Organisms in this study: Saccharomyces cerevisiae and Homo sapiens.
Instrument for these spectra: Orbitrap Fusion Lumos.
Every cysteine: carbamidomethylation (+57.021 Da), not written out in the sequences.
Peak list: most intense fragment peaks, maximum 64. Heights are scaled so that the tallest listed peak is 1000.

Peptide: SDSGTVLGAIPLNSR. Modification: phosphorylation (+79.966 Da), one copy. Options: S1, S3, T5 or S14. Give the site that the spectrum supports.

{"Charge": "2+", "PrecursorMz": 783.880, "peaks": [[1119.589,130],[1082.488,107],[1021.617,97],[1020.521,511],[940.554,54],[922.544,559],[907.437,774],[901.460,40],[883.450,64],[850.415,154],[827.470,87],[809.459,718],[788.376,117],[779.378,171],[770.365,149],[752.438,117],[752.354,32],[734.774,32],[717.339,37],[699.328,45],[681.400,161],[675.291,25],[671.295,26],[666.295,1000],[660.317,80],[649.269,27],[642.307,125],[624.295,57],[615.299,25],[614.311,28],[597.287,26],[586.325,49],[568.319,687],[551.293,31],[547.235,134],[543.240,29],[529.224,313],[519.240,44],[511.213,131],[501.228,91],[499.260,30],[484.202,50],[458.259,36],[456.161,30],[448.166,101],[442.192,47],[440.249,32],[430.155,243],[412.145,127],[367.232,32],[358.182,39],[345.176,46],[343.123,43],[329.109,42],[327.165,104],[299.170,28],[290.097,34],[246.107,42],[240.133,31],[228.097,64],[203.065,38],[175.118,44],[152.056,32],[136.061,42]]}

The assignment to S14 agrees with y5 at 666.295, y8 at 907.437 and y9 at 1020.521, while the assignment to T5 does not. Supporting ion data: y5 at 666.295, y8 at 907.437 and y9 at 1020.521. Fit: S14, not S3. The site that agrees with y5 at 666.295, y8 at 907.437 and y9 at 1020.521 is S14 and not S1. The modification sits at S14, so the peptide is SDSGTVLGAIPLNS(ph)R.

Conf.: high, 99%
Matched peaks:
175.118: y1
203.065: b2
228.097: int(SGT-H2O)
246.107: int(SGT)
290.097: b3
329.109: b4-H2O
345.176: int(SGTV)
358.182: y3-H3PO4
430.155: b5-H2O
448.166: b5
456.161: y3
519.240: a6
529.224: b6-H2O
547.235: b6
551.293: y10-H2O(2+)
568.319: y5-H3PO4
642.307: b7-H2O
649.269: y5-NH3
660.317: b7
666.295: y5
681.400: y6-H3PO4
699.328: b8-H2O
717.339: b8
752.438: y7-H3PO4
770.365: b9-H2O
779.378: y6
788.376: b9
809.459: y8-H3PO4
850.415: y7
883.450: b10-H2O
901.460: b10
907.437: y8
922.544: y9-H3PO4
1020.521: y9
1021.617: y10-H3PO4
1119.589: y10